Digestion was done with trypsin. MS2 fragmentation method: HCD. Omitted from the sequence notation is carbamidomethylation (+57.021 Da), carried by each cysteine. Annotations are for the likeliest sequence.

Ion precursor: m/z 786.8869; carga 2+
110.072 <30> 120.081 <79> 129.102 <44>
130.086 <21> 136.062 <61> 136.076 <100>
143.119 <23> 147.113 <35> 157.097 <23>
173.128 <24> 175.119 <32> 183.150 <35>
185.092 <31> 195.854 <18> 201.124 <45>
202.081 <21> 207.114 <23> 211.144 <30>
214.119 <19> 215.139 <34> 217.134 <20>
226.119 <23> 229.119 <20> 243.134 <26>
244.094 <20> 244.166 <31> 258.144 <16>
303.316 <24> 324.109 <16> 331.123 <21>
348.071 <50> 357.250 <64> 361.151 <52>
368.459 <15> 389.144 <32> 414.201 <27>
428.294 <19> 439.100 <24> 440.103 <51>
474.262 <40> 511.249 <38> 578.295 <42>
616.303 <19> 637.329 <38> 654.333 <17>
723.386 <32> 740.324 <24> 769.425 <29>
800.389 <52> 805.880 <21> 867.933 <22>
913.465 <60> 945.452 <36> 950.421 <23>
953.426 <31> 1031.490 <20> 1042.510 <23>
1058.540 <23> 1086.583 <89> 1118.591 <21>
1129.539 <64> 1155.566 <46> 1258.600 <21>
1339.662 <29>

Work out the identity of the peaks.
120.081 imm F, 136.076 imm Y, 173.128 a2, 175.119 y1, 201.124 b2, 331.123 internal-SNE, 637.329 y5, 800.389 y6, 913.465 y7, 1042.510 y8, 1129.539 y9, 1258.600 y10

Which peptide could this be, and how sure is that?
LSNESELYDVFTR 0.90

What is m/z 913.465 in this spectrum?
That peak, m/z 913.465, is y7: the last 7 residues (LYDVFTR), charge 1+.

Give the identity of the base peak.
Peak at m/z 136.076, assigned imm Y: the immonium ion of tyrosine.

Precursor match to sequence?
Using the theoretical m/z of 786.8807, one obtains an error of +7.9 ppm.

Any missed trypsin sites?
Missed cleavages: none.